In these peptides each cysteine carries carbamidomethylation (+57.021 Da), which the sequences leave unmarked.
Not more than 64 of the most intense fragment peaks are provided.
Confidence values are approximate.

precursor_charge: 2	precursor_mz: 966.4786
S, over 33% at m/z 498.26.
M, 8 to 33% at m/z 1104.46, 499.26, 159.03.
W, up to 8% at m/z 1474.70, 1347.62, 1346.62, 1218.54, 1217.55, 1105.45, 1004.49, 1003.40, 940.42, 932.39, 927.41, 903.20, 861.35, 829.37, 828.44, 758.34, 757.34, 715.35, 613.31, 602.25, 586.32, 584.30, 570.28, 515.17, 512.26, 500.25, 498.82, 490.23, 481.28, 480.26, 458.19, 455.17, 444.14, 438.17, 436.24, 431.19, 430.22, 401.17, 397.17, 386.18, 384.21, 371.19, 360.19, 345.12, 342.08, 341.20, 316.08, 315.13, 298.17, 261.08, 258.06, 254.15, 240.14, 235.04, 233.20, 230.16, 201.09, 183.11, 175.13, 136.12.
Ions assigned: imm. W at 159.03; y1 at 175.13; b2-18 at 183.11; b2 at 201.09; b3-18 at 254.15; y3-17 at 384.21; y3 at 401.17; a4 at 430.22; b4 at 458.19; y4-18 at 480.26; y4-17 at 481.28; y4 at 498.26; b5 at 586.32; y5 at 613.31; b6 at 715.35; b7 at 828.44; b7 M+1 at 829.37; y7 at 861.35; y8 at 932.39; y9 at 1003.40; y9 M+1 at 1004.49; y10 at 1104.46; y10 M+1 at 1105.45; y11 at 1217.55; y11 M+1 at 1218.54; y12 at 1346.62; y12 M+1 at 1347.62; y13 at 1474.70
Rank 1: LSAWQELTAATFDPPER
Reliability: 99%
Close rivals: none in contention
PTMs: none | Formula: C87H130N22O28 | Calculated mass: 1930.9425 Da | Precursor error: +0.1 ppm | Backbone bonds with an ion: 12 of 16 | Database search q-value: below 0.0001 | From protein: OpcA protein (Tery_0685, Q118F2) | Protein's organism: Trichodesmium erythraeum | Observed mass: 1930.943 Da

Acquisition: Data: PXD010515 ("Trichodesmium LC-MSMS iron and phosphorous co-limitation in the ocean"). Sample organism: Trichodesmium erythraeum IMS101. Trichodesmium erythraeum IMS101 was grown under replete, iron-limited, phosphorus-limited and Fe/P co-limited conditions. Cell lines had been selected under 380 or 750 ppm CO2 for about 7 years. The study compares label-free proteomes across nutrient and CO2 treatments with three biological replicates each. Protein digestion was performed with trypsin. Note that the instrument was Orbitrap Fusion. Expect fragment mass errors of up to 0.5 m/z.